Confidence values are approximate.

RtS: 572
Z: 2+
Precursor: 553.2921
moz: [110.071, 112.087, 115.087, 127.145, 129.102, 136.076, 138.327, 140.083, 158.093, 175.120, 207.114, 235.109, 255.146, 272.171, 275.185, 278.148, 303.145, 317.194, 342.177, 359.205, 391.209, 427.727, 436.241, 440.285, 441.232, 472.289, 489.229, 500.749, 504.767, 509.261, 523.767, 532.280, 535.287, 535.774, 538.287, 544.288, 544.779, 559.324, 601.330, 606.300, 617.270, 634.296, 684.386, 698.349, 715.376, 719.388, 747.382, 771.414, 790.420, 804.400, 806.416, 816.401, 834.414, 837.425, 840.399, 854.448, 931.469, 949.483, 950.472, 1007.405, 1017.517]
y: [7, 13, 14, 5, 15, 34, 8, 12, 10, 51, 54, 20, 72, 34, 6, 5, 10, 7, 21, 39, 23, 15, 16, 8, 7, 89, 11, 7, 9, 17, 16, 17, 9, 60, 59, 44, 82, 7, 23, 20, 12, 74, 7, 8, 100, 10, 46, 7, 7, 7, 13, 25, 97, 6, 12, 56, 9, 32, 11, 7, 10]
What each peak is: 175.12 y1+, 272.17 y2+, 359.21 y3+, 472.29 y4+, 601.33 y5+, 715.38 y6+, 436.24 y7++, 235.11 b2+, 391.21 b3+, 634.30 b5+, 747.38 b6+, 834.41 b7+, 931.47 b8+, 158.09 y1-NH3+, 255.15 y2-NH3+, 342.18 y3-NH3+, 698.35 y6-NH3+, 854.45 y7-NH3+, 427.73 y7-NH3++, 1017.52 y8-NH3+, 509.26 y8-NH3++, 617.27 b5-NH3+, 816.40 b7-H2O+, 207.11 a2+, 606.30 a5+, 719.39 a6+, 806.42 a7+, 544.29 p-H2O++, 544.78 p-NH3++, 112.09 immonium R-NH3, 136.08 immonium Y
Peptide: AYRNEISPR (very high)
Modified residues: none
Calculated monoisotopic mass: 1104.5676 Da
Explained intensity: 74%
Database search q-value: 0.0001
Protein: Glycine--tRNA ligase (glyS, Q6M0Q7)
Taxon: Methanococcus maripaludis
Neutral mass: 1104.570 Da

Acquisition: The study covers Nitratidesulfovibrio vulgaris str. Hildenborough and Methanococcus maripaludis S2. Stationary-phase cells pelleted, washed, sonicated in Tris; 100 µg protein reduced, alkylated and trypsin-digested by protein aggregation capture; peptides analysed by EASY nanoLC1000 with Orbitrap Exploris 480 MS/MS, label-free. Experimental condition: treatment: monoculture; material: whole cells; medium: CCMA medium, anaerobic, 37 °C; time: stationary phase. The proteins underwent trypsin digestion. Fragmentation was carried out by HCD, with Orbitrap Exploris 480 as the instrument.